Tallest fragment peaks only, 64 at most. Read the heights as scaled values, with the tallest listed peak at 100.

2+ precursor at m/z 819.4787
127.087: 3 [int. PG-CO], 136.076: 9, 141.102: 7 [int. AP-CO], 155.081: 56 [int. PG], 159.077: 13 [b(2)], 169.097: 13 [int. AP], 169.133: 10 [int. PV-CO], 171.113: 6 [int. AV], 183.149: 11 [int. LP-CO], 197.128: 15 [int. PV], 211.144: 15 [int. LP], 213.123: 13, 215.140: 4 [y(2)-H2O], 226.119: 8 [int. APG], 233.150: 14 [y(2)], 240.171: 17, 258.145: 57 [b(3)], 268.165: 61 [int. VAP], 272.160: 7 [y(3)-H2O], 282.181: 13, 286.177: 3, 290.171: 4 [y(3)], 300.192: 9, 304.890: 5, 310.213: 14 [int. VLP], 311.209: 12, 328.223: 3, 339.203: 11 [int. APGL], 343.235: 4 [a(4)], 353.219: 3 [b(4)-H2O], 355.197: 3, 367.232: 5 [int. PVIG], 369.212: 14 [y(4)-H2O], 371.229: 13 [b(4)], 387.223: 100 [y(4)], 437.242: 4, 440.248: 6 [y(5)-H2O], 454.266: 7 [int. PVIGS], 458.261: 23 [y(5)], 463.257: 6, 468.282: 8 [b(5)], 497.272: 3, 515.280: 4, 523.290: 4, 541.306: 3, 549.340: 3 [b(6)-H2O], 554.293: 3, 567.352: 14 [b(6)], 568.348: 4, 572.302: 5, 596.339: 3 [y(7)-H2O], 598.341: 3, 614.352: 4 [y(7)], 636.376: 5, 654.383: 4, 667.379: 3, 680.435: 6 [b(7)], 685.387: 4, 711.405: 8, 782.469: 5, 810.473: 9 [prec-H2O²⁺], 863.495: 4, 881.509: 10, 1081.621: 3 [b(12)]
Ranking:
- SAVLPVIGSSLGVAPGLT | 99%
Mods: none
Formula: C74H128N18O23
Theoretical neutral mass: 1636.9400 Da
Mass error: +1.8 ppm
Bonds covered: 12 of 17
Protein's organism: Hermetia illucens
Measured neutral mass: 1636.943 Da
Order taken from the database: S1-A2, G8-L11, L17-T18

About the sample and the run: Sample species: Hermetia illucens. The sample: material: whole larvae; time: fifth-instar larvae, 24 h after challenge; treatment: untreated control; extract: 8 M urea lysate, ultrafiltration filtrate (peptides). Enzyme field: none; sample not digested. Which instrument and fragmentation? Q Exactive HF-X and HCD.